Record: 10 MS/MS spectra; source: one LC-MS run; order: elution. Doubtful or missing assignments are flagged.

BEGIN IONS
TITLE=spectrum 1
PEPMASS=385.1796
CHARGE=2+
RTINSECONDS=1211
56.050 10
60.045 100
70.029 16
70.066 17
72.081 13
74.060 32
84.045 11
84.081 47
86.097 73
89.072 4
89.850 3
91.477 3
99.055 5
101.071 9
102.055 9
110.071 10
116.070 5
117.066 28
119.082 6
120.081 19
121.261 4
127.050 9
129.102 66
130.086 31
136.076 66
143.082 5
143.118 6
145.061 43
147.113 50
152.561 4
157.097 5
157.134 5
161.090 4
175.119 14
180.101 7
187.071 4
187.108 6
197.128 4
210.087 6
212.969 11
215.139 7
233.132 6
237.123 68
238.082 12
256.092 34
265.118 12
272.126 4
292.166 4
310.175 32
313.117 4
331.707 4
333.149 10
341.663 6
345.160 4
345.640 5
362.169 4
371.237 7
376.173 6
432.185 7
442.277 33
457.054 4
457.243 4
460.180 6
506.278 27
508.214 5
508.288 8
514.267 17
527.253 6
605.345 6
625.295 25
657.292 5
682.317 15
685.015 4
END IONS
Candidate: SGE[Dehydrated]GFYK (90%)
Chemical formula: C36H48N8O11; Mass error: +0.5 ppm; Backbone bonds with an ion: 6 of 6
Matched peaks: 60.045 a1+, 136.076 Imm-Y, 129.102 y1-H2O+, 147.113 y1+, 84.081 Imm-K-NH3, 145.061 b2+, 256.092 b3+, 310.175 y2+, 130.086 y1-NH3+, 117.066 a2+, 625.295 y5+, 120.081 Imm-F, 514.267 y4+, 682.317 y6+, 238.082 b3-H2O+, 333.149 y6-NH3++, 127.050 b2-H2O+, 432.185 a5+, 376.173 parent-H2O++, 460.180 b5+, 341.663 y6++, 292.166 y2-H2O+, 313.117 b4+, 457.243 y3+

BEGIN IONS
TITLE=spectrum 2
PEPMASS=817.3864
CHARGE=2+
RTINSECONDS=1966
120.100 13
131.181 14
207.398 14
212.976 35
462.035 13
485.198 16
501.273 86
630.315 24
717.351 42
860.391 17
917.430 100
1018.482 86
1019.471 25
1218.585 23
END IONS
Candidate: VDNSSLTGE[Methyl]SEPQTR (40%); alternatively none of these (60%)
Matched peaks: 917.430 b9+, 1018.482 y9+, 501.273 y4+, 717.351 b7+, 630.315 y5+, 1218.585 y11+, 485.198 b5-H2O+

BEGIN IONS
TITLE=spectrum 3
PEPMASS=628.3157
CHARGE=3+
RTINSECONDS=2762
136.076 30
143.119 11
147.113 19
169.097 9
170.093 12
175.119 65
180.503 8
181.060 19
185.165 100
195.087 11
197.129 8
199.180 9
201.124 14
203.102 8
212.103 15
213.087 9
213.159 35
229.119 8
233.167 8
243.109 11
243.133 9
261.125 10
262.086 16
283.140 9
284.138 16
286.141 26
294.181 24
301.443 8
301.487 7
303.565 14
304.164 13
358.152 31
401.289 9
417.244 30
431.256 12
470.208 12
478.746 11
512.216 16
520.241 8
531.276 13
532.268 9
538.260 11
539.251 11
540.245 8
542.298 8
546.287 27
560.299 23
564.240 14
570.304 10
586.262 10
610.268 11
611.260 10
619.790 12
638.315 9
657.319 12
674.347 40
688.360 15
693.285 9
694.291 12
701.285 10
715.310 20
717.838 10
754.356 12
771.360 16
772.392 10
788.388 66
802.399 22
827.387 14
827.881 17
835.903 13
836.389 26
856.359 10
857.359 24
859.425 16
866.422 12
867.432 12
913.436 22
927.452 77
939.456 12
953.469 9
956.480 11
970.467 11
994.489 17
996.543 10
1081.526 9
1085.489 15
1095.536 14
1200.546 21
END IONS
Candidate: not identified

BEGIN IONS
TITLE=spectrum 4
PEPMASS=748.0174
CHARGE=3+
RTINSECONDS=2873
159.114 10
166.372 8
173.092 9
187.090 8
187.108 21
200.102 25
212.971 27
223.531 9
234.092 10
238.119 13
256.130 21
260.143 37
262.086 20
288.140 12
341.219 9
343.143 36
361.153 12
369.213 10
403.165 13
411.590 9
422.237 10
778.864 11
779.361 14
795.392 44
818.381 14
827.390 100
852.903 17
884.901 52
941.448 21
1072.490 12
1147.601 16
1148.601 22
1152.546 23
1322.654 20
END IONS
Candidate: VSC[Propionamide]IDPSM[Oxidation]GLSEEQKEFQK (90%)
Chemical formula: C94H152N24O35S2; Mass error: +0.5 ppm; Backbone bonds with an ion: 8 of 18; Protein: Isobutyryl-CoA dehydrogenase, mitochondrial (ACAD8, Q0NXR6)
Matched peaks: 827.390 y14++, 884.901 y15++, 795.392 y14-CH4SO++, 343.143 b3-H2O+, 1152.546 y9+, 187.108 b2+, 941.448 y16++, 262.086 internal SC[Propionamide], 1322.654 y11+, 852.903 y15-CH4SO++, 779.361 y13++ isotope, 818.381 y14-H2O++, 403.165 internal C[Propionamide]ID, 1072.490 b10-H2O+, 361.153 b3+, 778.864 y13++, 422.237 y3+, 234.092 internal SC[Propionamide]-CO, 159.114 a2+

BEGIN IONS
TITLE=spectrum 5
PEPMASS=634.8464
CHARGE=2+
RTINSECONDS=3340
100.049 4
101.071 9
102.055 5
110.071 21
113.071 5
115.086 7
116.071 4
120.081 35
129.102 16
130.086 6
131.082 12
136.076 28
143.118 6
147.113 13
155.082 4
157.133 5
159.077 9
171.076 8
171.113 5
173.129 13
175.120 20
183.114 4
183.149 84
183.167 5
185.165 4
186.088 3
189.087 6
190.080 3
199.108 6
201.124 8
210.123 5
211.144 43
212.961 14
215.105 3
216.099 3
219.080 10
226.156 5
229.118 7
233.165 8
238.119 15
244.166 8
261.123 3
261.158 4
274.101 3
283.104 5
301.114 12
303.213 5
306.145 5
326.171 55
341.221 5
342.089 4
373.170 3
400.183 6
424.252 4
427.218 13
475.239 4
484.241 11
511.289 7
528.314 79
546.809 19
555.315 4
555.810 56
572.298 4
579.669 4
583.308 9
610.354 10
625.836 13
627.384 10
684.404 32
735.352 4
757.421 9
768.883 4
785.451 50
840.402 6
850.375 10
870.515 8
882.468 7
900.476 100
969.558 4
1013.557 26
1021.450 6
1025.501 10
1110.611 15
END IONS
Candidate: GTPLDTGVPLE[Methyl]R (85%); alternatively none of these (15%)
Chemical formula: C55H93N15O19; Mass error: +0.8 ppm; Backbone bonds with an ion: 8 of 11; Protein: Pyruvate carboxylase, mitochondrial (PC, Q29RK2)
Matched peaks: 900.476 y8+, 183.149 internal PL-CO, 528.314 y4+, 555.810 y10++, 326.171 internal PLD, 785.451 y7+, 211.144 internal PL, 684.404 y6+, 1013.557 y9+, 175.120 y1+, 546.809 y10-H2O++, 1110.611 y10+, 238.119 b3-H2O+, 427.218 internal TPLD, 625.836 parent-H2O++, 131.082 a2+, 484.241 b5+, 610.354 y5-NH3+, 627.384 y5+, 583.308 internal PLDTGV, 159.077 b2+, 201.124 internal LD-CO, 882.468 y8-H2O+, 511.289 y4-NH3+, 229.118 internal LD, 199.108 internal TP, 171.113 internal TP-CO, 274.101 internal DTG, 373.170 internal DTGV

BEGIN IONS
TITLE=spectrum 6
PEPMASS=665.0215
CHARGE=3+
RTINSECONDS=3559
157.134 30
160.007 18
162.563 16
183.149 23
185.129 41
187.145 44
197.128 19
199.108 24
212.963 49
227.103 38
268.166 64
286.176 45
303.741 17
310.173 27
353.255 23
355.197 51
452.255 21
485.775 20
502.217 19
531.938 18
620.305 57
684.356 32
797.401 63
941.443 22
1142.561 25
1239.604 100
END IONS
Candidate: unknown

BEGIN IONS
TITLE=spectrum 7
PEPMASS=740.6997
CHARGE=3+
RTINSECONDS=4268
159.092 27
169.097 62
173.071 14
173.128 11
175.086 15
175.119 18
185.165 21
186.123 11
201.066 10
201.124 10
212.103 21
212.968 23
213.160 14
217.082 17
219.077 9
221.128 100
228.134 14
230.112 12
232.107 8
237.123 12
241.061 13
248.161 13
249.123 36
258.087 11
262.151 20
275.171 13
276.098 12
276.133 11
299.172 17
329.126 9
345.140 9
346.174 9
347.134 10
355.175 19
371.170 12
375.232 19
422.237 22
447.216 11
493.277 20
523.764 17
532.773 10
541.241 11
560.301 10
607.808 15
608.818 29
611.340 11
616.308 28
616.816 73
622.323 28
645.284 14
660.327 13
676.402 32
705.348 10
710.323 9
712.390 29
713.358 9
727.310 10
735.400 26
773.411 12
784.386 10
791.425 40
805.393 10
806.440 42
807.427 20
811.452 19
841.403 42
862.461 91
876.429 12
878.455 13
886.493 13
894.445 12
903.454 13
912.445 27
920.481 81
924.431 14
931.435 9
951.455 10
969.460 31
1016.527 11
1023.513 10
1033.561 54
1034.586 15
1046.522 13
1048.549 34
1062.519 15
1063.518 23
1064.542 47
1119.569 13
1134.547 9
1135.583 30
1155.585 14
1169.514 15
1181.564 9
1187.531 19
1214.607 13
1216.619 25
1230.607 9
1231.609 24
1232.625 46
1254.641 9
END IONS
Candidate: GATDDKGPVAGW[Dioxidation]INALEAFQK (90%)
Chemical formula: C98H150N26O33; Mass error: -3.9 ppm; Backbone bonds with an ion: 15 of 20; Protein: Cytosolic non-specific dipeptidase (CNDP2, Q3ZC84)
Matched peaks: 920.481 y8+, 1033.561 y9+, 806.440 y7+, 841.403 b9+, 969.460 b11+, 622.323 y5+, 912.445 b10+, 159.092 Imm-W, 735.400 y6+, 422.237 y3+, 212.103 b3-H2O+, 493.277 y4+, 1187.531 b12+, 299.172 internal INA, 1169.514 b12-H2O+, 645.284 b7+, 228.134 internal VAG, 903.454 y8-NH3+, 275.171 y2+, 1046.522 y19++, 230.112 b3+, 1016.527 y9-NH3+, 347.134 internal AGW[Dioxidation], 951.455 b11-H2O+, 345.140 b4+

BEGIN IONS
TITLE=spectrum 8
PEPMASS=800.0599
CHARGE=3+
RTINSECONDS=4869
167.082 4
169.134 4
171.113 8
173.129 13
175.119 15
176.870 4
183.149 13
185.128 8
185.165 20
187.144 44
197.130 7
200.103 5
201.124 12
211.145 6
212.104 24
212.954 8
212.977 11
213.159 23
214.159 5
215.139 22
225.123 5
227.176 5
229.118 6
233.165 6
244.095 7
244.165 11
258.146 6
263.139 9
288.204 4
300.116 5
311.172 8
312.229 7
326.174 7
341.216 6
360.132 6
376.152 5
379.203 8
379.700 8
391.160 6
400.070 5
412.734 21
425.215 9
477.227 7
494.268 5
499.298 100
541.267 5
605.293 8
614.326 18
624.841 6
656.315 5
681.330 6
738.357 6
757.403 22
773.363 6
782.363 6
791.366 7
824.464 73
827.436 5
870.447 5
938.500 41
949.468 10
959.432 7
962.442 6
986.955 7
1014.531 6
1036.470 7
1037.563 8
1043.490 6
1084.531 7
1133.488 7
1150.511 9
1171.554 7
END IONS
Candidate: TLFN[Deamidated]QWMNNPNVNPIDPNLR (80%); alternatively TLFNQ[Deamidated]WMNNPNVNPIDPNLR (15%)
Protein: Aminopeptidase N (ANPEP, P79098)
Matched peaks (top candidate): 499.298 y4+, 824.464 y7+, 187.144 a2+, 938.500 y8+, 212.104 internal NP, 215.139 b2+, 412.734 y7++, 614.326 y5+, 175.119 y1+, 183.149 internal PI-CO, 201.124 internal ID-CO, 1150.511 b9+, 425.215 internal NPNV, 1037.563 y9+, 605.293 b5+, 311.172 internal PNV, 477.227 b4+, 197.130 b2-H2O+, 791.366 b6+, 1036.470 b8+, 326.174 internal PID, 244.095 internal N[Deamidated]Q, 1133.488 b9-NH3+, 624.841 y11++, 211.145 internal PI, 360.132 internal MNN, 229.118 internal ID, 773.363 b6-H2O+, 391.160 internal FN[Deamidated]Q, 288.204 y2+

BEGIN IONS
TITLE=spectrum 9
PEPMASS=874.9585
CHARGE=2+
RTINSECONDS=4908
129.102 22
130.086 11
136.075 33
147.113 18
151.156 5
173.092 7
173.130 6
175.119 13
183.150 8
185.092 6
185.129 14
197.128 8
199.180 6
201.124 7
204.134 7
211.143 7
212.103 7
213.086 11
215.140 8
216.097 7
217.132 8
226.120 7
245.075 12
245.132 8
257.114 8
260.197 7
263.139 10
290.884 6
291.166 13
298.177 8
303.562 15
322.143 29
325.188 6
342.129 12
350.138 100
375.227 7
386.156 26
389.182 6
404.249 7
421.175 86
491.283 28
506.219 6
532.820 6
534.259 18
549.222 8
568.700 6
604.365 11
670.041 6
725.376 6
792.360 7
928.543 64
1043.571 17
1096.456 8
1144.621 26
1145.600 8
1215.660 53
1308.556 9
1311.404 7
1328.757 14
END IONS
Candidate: C[Trioxidation]VVALATDPNILSLSGK (85%); alternatively none of these (15%)
Chemical formula: C74H129N19O27S; Mass error: -0.1 ppm; Backbone bonds with an ion: 12 of 16; Protein: Dehydrogenase/reductase (SDR family) member 1 (DHRS1, Q2KIS4)
Matched peaks: 350.138 b3+, 421.175 b4+, 928.543 y9+, 1215.660 y12+, 322.143 a3+, 491.283 y5+, 1144.621 y11+, 129.102 y1-H2O+, 534.259 b5+, 147.113 y1+, 1043.571 y10+, 185.129 internal AL, 291.166 y3+, 130.086 y1-NH3+, 604.365 y6+, 213.086 internal DP, 404.249 y4+, 201.124 internal LS, 212.103 internal PN, 204.134 y2+, 173.092 internal AT, 325.188 internal PNI, 173.130 internal LS-CO, 185.092 internal DP-CO

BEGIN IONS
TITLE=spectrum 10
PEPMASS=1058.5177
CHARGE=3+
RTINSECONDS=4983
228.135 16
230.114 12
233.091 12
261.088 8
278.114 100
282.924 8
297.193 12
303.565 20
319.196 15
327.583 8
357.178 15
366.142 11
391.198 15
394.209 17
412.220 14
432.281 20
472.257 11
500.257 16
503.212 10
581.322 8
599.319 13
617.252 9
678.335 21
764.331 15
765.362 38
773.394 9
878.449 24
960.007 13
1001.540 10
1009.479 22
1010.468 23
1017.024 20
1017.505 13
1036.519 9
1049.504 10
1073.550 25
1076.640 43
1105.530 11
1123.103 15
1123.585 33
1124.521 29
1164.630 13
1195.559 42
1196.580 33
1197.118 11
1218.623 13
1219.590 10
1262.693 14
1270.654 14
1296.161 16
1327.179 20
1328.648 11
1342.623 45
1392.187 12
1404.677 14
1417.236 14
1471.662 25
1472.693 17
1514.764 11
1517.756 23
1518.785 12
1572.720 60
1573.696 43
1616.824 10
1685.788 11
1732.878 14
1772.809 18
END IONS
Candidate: YNLENFM[Oxidation]VIN[Deamidated]SVAFDHADPSIFTVLTAK (70%); alternatively YNLEN[Deamidated]FM[Oxidation]VINSVAFDHADPSIFTVLTAK (10%); alternatively none of these (20%)
Matched peaks (top candidate): 278.114 b2+, 1342.623 b11+, 1076.640 y10+, 1123.585 y21++, 432.281 y4+, 357.178 internal NLE, 319.196 y3+, 391.198 b3+, 764.331 b6-NH3+, 1262.693 y12+, 1270.654 y23++, 1732.878 y16+, 1017.505 y19++, 960.007 y18++, 1392.187 y25++, 1197.118 y22++, 1514.764 y14+, 503.212 b4-NH3+, 617.252 b5-NH3+, 261.088 b2-NH3+

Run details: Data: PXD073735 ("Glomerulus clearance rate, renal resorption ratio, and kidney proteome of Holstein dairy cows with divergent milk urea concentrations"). Sample from Bos taurus. Experimental condition: strain: German Holstein; material: kidney cortex and medulla; medium: total mixed ration, 15% crude protein. The protein sample was treated with trypsin for digestion. The instrument in this experiment was Q Exactive HF.